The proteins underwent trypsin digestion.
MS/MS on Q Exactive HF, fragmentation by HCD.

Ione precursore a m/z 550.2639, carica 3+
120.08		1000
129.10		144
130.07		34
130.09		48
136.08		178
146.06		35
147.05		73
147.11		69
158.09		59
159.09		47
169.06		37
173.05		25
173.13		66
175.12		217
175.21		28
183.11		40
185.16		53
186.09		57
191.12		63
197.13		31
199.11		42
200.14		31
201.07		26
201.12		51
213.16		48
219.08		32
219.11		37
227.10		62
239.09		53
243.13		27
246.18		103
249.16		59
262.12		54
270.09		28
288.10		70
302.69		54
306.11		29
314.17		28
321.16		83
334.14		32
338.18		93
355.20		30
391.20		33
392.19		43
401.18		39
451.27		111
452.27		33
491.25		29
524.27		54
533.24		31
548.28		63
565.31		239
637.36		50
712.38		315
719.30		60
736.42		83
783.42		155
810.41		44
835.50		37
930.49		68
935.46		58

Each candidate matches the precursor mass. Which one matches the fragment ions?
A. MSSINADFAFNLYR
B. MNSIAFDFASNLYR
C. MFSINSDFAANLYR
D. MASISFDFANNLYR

Final answer: A, MSSINADFAFNLYR. For the b and y ions, the match counts are 11 for A, 4 for B, 4 for C and 4 for D.

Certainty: 99%
Annotation:
imm(F)	120.08
imm(Y)	136.08
y1-NH3	158.09
int(SI-CO)	173.13
y1	175.12
int(SI-H2O)	183.11
int(NA)	186.09
int(FA-CO)	191.12
b2-H2O	201.07
int(SI)	201.12
b2	219.08
int(FA)	219.11
int(FN)	262.12
b3-H2O	288.10
b3	306.11
y2-NH3	321.16
int(ADF)	334.14
y2	338.18
int(NLY)	391.20
b4-H2O	401.18
y3	451.27
b5	533.24
y4-NH3	548.28
y4	565.31
y5	712.38
b7	719.30
y6	783.42
y7	930.49